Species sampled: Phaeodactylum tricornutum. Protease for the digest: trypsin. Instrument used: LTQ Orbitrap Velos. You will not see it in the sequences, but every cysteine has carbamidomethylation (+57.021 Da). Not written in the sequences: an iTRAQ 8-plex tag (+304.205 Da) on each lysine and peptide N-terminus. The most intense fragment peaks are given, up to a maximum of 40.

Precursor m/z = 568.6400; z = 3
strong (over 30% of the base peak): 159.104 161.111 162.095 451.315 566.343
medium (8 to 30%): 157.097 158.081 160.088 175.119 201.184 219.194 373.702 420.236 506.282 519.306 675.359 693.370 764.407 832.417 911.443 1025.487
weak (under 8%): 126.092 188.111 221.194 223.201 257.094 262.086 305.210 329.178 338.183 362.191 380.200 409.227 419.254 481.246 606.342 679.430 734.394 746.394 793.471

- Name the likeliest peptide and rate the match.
  DVSSAM(ox)NIDK
Estimated confidence: 99%

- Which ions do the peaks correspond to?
  whole tag at 305.210, b1 at 420.236, y1 at 451.315, b2 at 519.306, y2 at 566.343, b3 at 606.342, b4-H2O at 675.359, y3 at 679.430, b4 at 693.370, b5-H2O at 746.394, b5 at 764.407, y4 at 793.471, b6 at 911.443, b7 at 1025.487

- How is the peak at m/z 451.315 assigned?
  m/z 451.315 is assigned as y1, that is, the last residue (K), charge 1+.

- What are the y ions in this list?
  y1, y2, y3 and y4.